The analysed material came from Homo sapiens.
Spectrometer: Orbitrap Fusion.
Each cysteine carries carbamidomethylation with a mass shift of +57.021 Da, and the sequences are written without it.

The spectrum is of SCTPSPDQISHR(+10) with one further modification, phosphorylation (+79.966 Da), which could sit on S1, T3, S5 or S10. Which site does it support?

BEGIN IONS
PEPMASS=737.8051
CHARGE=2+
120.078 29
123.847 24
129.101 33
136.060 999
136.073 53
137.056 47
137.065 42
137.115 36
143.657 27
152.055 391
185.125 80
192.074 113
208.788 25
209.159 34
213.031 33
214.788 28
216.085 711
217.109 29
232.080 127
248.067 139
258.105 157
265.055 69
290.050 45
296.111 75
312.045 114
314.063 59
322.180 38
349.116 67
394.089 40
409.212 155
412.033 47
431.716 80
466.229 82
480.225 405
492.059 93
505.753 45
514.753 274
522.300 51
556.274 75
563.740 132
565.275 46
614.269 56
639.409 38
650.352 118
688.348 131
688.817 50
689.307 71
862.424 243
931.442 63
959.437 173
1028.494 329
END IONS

The answer is S5, corresponding to SCTPS(ph)PDQISHR(+10). A fit to b3 at 349.116 and y9++ at 563.740 is obtained with S5 and not with T3. Compatible with b2 at 248.067, b3 at 349.116 and y9++ at 563.740: S5. Not compatible: S1. Looking at y3 at 409.212, y5 at 650.352 and y7 at 862.424, the match is with S5, not with S10.

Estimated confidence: 0.99
Matched peaks: 185.125 y1 | 248.067 b2 | 322.180 y2 | 349.116 b3 | 409.212 y3 | 431.716 y7++ | 466.229 y8-H3PO4++ | 514.753 y9-H3PO4++ | 522.300 y4 | 563.740 y9++ | 565.275 y10-H3PO4++ | 614.269 y10++ | 650.352 y5 | 688.817 p-H3PO4++ | 689.307 p-H3PO4++ isotope | 862.424 y7 | 931.442 y8-H3PO4 | 1028.494 y9-H3PO4